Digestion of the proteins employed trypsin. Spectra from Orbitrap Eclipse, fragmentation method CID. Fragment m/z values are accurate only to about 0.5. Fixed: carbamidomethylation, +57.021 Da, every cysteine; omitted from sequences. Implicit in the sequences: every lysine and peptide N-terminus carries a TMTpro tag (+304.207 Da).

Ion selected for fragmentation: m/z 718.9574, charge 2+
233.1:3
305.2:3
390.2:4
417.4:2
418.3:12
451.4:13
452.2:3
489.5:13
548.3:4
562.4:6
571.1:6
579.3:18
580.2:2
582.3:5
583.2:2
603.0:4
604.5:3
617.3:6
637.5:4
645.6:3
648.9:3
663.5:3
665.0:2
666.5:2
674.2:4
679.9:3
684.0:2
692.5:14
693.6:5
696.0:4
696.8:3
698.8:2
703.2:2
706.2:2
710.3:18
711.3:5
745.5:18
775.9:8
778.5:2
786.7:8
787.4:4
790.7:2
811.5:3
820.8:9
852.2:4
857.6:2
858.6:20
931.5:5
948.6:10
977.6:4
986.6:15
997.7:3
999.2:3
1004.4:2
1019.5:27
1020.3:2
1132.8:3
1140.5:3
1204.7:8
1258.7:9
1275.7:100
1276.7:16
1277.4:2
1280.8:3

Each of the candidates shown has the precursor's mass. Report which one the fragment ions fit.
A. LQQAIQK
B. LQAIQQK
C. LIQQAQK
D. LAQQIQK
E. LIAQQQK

D, sequence LAQQIQK. Matches (b and y ions) = 9 for A, 8 for B, 9 for C, 12 for D and 6 for E.

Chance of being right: 99%
Peaks accounted for:
  390.2 a1+
  418.3 b1+
  451.4 y1+
  452.2 y1+ M+1
  489.5 b2+
  562.4 y2-NH3+
  579.3 y2+
  580.2 y2+ M+1
  617.3 b3+
  692.5 y3+
  693.6 y3+ M+1
  710.3 parent-H2O++
  745.5 b4+
  820.8 y4+
  858.6 b5+
  948.6 y5+
  986.6 b6+
  1019.5 y6+